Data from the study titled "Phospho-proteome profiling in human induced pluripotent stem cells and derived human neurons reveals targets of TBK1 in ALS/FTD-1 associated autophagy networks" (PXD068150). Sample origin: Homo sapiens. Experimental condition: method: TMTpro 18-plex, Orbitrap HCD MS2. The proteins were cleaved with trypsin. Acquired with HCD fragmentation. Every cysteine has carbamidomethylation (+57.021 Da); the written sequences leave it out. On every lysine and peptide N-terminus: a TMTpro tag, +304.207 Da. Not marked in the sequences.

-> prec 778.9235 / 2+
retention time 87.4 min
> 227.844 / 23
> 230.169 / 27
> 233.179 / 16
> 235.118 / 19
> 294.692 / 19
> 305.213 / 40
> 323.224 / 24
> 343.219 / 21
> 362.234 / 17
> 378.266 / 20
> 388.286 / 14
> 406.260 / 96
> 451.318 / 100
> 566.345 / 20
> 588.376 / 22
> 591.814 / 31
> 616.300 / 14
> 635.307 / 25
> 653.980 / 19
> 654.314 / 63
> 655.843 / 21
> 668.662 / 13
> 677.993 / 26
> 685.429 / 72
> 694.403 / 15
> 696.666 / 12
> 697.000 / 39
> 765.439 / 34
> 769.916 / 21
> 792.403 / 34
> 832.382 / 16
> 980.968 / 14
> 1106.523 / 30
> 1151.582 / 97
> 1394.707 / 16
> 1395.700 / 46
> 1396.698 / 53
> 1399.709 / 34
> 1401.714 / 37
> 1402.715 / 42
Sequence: TPSSDAQDK, probability 0.99
Modified residues: only the fixed ones | Intensity explained: 39% | Cleavages seen: 5 of 8 | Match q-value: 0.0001 | Source protein: Translin-associated protein X (TSNAX, Q99598) | Neutral mass: 1555.832 Da
Assignments:
305.21 intact tag
378.27 a1
406.26 b1
451.32 y1
566.35 y2
694.40 y3
765.44 y4
769.92 p-H2O^2+
792.40 b5
1106.52 b8
1151.58 y8